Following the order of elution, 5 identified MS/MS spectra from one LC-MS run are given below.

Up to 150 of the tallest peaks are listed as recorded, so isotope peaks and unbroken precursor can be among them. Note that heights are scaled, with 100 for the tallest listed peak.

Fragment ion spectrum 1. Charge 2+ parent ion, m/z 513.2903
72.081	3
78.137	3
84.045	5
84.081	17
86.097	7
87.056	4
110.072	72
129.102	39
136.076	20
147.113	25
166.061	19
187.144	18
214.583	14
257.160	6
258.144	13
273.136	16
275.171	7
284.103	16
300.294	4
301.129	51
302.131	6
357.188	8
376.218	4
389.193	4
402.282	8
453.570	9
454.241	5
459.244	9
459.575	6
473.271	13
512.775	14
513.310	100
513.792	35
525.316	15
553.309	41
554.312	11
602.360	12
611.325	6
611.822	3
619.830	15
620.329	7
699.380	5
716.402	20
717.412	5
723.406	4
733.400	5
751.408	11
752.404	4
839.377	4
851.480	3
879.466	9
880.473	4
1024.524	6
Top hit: RAEPVPTQK - very high
Elemental formula: C44H76N14O14
Calculated monoisotopic mass: 1024.5665 Da
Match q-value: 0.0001
Neutral mass: 1024.566 Da
Peaks accounted for:
72.081  immonium V
84.045  immonium E-H2O
84.081  immonium K-NH3
129.102  y1-H2O+
147.113  y1+
257.160  y2-H2O+
258.144  y2-NH3+
275.171  y2+
357.188  b3+
376.218  y3+
454.241  b4+
473.271  y4+
525.316  a5+
553.309  b5+
554.312  b5+ isotope
733.400  b7-H2O+
751.408  b7+
879.466  b8+
880.473  b8+ isotope
Probable second peptide in the scan: YHTINGHNAEVRK/3 at m/z 513.60, with b2+ 301.129, y3+ 402.282, y5+ 602.360, y6+ 716.402, y9+ 1024.524

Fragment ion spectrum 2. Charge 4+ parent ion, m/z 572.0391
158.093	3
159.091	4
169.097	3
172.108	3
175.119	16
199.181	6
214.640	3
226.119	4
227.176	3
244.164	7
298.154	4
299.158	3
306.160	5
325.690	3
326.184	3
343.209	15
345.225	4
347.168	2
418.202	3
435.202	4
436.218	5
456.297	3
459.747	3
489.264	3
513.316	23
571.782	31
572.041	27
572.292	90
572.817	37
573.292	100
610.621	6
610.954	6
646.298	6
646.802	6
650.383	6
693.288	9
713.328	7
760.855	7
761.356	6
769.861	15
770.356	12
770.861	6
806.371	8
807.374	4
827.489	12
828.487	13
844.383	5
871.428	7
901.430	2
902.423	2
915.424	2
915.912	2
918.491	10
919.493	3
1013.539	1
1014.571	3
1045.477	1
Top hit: LDGERPGPNRNNMSPHGIPAR - high
Elemental formula: C94H153N35O30S
Calculated monoisotopic mass: 2284.1243 Da
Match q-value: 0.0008
Neutral mass: 2284.127 Da
Peaks accounted for:
158.093  y1-NH3+
169.097  int PA
172.108  y3++
175.119  y1+
325.690  y6++
326.184  y3-NH3+
343.209  y3+
456.297  y4+
513.316  y5+
572.041  precursor++++
610.621  b17+++
610.954  b17+++ isotope
760.855  b14-H2O++
761.356  b14-H2O++ isotope
769.861  b14++
770.356  b14++ isotope
770.861  b14++ 2nd isotope
915.424  b17++

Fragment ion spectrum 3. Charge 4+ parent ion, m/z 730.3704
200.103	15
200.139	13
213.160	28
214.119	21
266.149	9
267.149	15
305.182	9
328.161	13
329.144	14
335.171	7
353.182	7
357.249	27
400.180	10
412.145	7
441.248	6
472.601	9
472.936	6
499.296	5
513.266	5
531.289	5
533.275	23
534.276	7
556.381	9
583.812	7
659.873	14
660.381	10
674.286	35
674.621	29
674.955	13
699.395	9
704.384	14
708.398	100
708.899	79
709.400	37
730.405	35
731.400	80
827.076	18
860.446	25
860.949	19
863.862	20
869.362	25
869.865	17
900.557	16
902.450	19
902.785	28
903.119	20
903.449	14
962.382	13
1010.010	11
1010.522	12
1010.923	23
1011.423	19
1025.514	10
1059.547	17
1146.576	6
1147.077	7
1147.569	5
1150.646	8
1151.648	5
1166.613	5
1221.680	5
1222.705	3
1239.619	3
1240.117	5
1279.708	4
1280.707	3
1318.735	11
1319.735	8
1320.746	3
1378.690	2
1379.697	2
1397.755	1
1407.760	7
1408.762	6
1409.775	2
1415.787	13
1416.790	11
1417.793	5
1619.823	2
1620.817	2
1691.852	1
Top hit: NVNLWDKNSQGGPAPREPNLPTPMTGK - high
Elemental formula: C126H200N38O40S
Calculated monoisotopic mass: 2917.4505 Da
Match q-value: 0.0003
Neutral mass: 2917.452 Da
Peaks accounted for:
214.119  b2+
305.182  y3+
328.161  b3+
441.248  b4+
533.275  y5+
534.276  y5+ isotope
860.446  y17++
860.949  y17++ isotope
902.450  y25+++
902.785  y25+++ isotope
903.119  y25+++ 2nd isotope
903.449  y25+++ 3rd isotope
1146.576  y22++
1147.077  y22++ isotope
1147.569  y22++ 2nd isotope
1239.619  y23++
1240.117  y23++ isotope
Probable second peptide in the scan: VLAQEAPDPREKENTPTILQPPASYSGTVAKPLK/5 at m/z 730.00, with b2+ 213.160, y3+ 357.249, y5+ 556.381, y9+ 900.557, y11+ 1150.646, y12+ 1221.680, y13+ 1318.735, y14+ 1415.787

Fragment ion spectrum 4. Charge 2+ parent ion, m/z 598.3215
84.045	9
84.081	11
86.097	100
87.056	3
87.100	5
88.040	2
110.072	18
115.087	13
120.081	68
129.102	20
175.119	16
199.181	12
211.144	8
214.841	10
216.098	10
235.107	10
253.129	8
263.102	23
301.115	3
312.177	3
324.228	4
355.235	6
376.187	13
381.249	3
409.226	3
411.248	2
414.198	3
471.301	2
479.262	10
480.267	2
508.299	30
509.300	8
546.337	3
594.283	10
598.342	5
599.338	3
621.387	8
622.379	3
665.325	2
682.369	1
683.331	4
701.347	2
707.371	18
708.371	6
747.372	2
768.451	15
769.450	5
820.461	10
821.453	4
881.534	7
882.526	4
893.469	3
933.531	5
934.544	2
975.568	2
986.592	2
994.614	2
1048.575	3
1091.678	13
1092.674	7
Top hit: FDLLLDGQFK - very high
Elemental formula: C57H86N12O16
Calculated monoisotopic mass: 1194.6285 Da
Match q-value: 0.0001
Neutral mass: 1194.628 Da
Peaks accounted for:
84.045  immonium Q-NH3
84.081  immonium K-NH3
86.097  immonium L/I
87.100  immonium L/I isotope
88.040  immonium D
120.081  immonium F
129.102  y1-H2O+
235.107  a2+
263.102  b2+
301.115  int DGQ
376.187  b3+
414.198  int LDGQ
479.262  y4+
480.267  y4+ isotope
594.283  y5+
707.371  y6+
708.371  y6+ isotope
820.461  y7+
933.531  y8+
1048.575  y9+

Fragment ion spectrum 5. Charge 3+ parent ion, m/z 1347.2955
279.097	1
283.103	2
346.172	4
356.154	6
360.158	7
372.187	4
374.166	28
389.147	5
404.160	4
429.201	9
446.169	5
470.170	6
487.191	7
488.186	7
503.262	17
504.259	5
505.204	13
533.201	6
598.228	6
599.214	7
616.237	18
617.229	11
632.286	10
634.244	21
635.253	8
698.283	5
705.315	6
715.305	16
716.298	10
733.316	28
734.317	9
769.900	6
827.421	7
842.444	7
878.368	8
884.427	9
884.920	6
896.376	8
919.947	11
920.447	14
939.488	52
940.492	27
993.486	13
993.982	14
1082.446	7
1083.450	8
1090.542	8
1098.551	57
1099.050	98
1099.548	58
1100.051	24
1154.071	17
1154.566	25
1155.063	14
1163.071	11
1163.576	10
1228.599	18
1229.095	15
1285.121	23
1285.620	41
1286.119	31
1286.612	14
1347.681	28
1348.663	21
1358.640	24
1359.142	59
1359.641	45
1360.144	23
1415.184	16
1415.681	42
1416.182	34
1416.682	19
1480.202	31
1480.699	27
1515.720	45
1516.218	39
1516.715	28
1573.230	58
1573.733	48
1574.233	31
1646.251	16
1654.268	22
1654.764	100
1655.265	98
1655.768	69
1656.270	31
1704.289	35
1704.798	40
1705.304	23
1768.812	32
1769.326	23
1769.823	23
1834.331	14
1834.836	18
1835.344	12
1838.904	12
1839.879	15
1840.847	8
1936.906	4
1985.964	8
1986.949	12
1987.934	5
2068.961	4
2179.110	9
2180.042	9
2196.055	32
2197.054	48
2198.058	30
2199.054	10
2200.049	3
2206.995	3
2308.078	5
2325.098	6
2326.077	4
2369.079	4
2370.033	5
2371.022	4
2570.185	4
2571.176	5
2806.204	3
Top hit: TSGQMEVYDAELFNMQPLFADDAIEREPPLENQNK - high
Elemental formula: C175H267N45O61S2
Calculated monoisotopic mass: 4038.8615 Da
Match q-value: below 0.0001
Neutral mass: 4038.865 Da
Peaks accounted for:
346.172  a4+
356.154  b4-H2O+
360.158  int MEV
372.187  y3-NH3+
374.166  b4+
389.147  int QME
404.160  int SGQM
429.201  int DAEL
446.169  int GQME
487.191  b5-H2O+
488.186  b5-NH3+
503.262  y4+
505.204  b5+
616.237  b6-H2O+
617.229  b6-NH3+
634.244  b6+
635.253  b6+ isotope
715.305  b7-H2O+
716.298  b7-NH3+
733.316  b7+
734.317  b7+ isotope
842.444  y7+
878.368  b8-H2O+
884.427  y15++
896.376  b8+
919.947  y16++
920.447  y16++ isotope
939.488  y8+
940.492  y8+ isotope
993.486  y17++
993.982  y17++ isotope
1082.446  b10+
1083.450  b10+ isotope
1098.551  y19++
1099.050  y19++ isotope
1099.548  y19++ 2nd isotope
1100.051  y19++ 3rd isotope
1154.071  y20-NH3++
1154.566  y20-NH3++ isotope
1155.063  y20-NH3++ 2nd isotope
1285.121  y22++
1285.620  y22++ isotope
1286.119  y22++ 2nd isotope
1286.612  y22++ 3rd isotope
1358.640  y23++
1359.142  y23++ isotope
1359.641  y23++ 2nd isotope
1360.144  y23++ 3rd isotope
1415.184  y24++
1415.681  y24++ isotope
1416.182  y24++ 2nd isotope
1416.682  y24++ 3rd isotope
1654.268  y28++
1838.904  y16+
1985.964  y17+
2196.055  y19+
2197.054  y19+ isotope
2198.058  y19+ 2nd isotope
2199.054  y19+ 3rd isotope
2370.033  b21-H2O+
2371.022  b21-H2O+ isotope

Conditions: Species sampled: Mus musculus. Sample details: material: nuclear extract; extract: GFP-trap immunoprecipitate. Digestion: trypsin. Acquired on Q Exactive HF-X with HCD.